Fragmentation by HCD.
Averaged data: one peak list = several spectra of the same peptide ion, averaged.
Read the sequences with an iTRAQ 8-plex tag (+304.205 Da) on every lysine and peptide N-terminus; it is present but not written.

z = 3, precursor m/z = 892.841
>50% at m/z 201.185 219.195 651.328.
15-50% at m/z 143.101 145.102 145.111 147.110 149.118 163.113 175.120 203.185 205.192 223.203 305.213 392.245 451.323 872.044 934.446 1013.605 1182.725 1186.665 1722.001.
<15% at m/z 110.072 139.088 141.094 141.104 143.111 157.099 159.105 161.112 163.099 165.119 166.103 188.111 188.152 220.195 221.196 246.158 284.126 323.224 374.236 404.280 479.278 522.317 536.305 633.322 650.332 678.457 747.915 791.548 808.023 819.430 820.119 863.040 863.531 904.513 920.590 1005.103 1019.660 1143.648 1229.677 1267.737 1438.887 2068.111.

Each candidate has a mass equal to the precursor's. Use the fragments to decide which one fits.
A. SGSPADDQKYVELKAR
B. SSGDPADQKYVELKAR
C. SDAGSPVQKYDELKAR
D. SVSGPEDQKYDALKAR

The answer is B. Per candidate, the matched b and y ions number 14 for A, 17 for B, 7 for C and 5 for D.

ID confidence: secure
Peak identities:
175.120 → y1
246.158 → y2
284.126 → internal-DPA
305.213 → whole tag
392.245 → b1
479.278 → b2
536.305 → b3
633.322 → b4-H2O
651.328 → b4
678.457 → y3
747.915 → b9^2
791.548 → y4
808.023 → y8^2
819.430 → b6
863.040 → y9-H2O^2
863.531 → y9-NH3^2
872.044 → y9^2
920.590 → y5
934.446 → b7
1005.103 → y12-NH3^2
1013.605 → y12^2
1019.660 → y6
1182.725 → y7